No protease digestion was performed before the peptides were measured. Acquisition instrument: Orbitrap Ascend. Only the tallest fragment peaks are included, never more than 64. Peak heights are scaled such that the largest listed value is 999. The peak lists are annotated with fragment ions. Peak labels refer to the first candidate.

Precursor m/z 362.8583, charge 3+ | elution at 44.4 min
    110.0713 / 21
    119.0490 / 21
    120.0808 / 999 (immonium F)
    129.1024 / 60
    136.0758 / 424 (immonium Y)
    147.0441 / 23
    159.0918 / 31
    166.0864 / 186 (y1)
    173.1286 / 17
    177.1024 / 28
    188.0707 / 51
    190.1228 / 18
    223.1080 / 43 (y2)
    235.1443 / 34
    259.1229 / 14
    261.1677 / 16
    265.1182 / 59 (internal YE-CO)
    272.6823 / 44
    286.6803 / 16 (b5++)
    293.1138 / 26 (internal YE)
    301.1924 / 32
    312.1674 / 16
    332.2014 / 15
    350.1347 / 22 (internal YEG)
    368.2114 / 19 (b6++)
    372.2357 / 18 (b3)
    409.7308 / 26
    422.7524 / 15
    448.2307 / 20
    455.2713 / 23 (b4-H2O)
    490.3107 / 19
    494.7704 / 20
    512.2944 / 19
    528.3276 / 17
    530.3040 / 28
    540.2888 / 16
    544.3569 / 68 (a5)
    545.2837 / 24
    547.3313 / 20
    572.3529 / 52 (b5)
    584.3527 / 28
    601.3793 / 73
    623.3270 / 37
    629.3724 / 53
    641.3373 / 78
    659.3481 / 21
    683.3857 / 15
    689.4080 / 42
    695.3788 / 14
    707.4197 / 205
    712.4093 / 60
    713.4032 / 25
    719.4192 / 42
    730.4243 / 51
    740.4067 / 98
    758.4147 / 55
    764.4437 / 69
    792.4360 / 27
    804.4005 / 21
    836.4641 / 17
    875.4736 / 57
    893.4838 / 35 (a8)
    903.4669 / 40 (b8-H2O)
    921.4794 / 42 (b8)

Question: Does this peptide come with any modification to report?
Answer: None to report.

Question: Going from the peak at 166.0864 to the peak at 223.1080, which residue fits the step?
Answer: Observed difference: 57.0216. Matching residue: glycine (G). Residue mass: 57.0215.

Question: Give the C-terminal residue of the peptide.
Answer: It is phenylalanine (F).

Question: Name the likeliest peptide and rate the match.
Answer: RSKTVYEGF 99%

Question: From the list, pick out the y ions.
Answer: y1 and y2.